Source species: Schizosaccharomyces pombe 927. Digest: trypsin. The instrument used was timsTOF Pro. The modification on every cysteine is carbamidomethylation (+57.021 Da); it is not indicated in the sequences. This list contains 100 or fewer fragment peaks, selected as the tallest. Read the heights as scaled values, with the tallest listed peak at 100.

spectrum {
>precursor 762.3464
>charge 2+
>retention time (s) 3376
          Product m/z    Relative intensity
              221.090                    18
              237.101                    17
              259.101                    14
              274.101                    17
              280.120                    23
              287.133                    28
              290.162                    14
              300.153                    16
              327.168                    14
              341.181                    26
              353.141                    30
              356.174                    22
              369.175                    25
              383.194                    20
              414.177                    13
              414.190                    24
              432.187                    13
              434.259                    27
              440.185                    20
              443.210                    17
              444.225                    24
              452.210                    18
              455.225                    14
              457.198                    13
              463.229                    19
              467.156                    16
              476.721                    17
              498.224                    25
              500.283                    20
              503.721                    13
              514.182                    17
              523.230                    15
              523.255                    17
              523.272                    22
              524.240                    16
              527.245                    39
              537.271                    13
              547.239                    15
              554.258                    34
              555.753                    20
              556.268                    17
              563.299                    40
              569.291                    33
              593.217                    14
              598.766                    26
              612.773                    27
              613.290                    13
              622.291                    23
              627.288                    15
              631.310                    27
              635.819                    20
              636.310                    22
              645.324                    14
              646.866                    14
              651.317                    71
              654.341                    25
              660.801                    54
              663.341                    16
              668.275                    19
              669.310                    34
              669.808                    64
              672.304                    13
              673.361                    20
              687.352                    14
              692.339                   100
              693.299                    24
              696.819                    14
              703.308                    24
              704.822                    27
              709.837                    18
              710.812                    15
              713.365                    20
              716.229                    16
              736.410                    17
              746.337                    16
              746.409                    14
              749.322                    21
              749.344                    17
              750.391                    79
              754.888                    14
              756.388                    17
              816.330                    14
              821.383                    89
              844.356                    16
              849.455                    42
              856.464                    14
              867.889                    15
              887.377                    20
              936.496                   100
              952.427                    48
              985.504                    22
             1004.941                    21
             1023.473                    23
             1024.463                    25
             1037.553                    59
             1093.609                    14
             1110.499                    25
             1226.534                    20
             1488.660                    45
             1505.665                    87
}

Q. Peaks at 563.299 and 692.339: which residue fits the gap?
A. The match is glutamate (E): gap 129.040, residue mass 129.043.

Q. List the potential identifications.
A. DALNSAMEEEMKR (firm, 99%)

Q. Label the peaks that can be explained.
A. y3 +MKR at 434.259, y4 +E at 563.299, y5 +E at 692.339, y6 +E at 821.383, y7 +M at 952.427, y7(2+) at 476.721, y8 +A at 1023.473, y9 +S at 1110.499, y9(2+) at 555.753, y10(2+) +N at 612.773, y11(2+) +L at 669.310, y12(2+) +A at 704.822, b3 +DAL at 300.153, b7 at 703.308, y8-NH3(2+) at 503.721, y9-NH3(2+) at 547.239, y11-NH3(2+) at 660.801, b6-H2O at 554.258

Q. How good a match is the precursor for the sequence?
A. The computed m/z is 762.3451; the error is therefore +1.8 ppm.

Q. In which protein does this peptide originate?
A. Pyruvate dehydrogenase E1 component subunit beta, mitochondrial (pdb1, Q09171), residues 42 to 54.

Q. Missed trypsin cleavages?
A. 1; cleavage was missed after K12.